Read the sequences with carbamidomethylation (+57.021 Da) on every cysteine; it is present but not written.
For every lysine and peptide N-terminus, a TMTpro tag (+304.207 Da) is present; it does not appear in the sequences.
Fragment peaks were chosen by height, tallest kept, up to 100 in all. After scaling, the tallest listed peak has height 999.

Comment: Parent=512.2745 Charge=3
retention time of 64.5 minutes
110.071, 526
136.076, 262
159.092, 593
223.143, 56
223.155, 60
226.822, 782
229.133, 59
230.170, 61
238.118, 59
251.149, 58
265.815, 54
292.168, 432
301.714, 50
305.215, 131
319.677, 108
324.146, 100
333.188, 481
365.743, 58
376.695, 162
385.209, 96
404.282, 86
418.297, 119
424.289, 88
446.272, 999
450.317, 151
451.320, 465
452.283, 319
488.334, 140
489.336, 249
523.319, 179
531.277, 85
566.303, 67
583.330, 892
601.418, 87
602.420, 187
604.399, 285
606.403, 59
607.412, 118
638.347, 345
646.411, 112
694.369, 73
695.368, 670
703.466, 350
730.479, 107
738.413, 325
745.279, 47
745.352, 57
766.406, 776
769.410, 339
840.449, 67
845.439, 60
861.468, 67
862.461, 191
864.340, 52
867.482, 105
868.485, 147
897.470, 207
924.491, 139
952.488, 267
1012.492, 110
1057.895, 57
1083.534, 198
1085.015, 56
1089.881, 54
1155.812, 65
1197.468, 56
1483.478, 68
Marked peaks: 110.071 imm. H, 159.092 imm. W, 223.155 int. HL-CO, 251.149 int. HL, 292.168 y5++, 305.215 whole tag, 324.146 int. WH, 333.188 y3+, 376.695 y6-NH3++, 385.209 y6++, 424.289 a1+, 446.272 y4+, 452.283 b1+, 523.319 b2+, 566.303 y5-NH3+, 583.330 y5+, 638.347 b3+, 695.368 b4+, 738.413 a5+, 766.406 b5+, 769.410 y6+, 840.449 y7+, 897.470 y8+, 924.491 a6+, 952.488 b6+, 1012.492 y9+, 1083.534 y10+
Candidate: FADGAWHLGTR
Estimated confidence: 99%
Also possible: none close
Elemental formula: C64[13C]7H104N18[15N]2O18
Calculated monoisotopic mass: 1533.8013 Da
Matched intensity: 62%
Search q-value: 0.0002
Observed mass: 1533.802 Da
Order not shown by the fragments: G9-R11

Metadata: The protease here was trypsin. The data come from Orbitrap Fusion Lumos.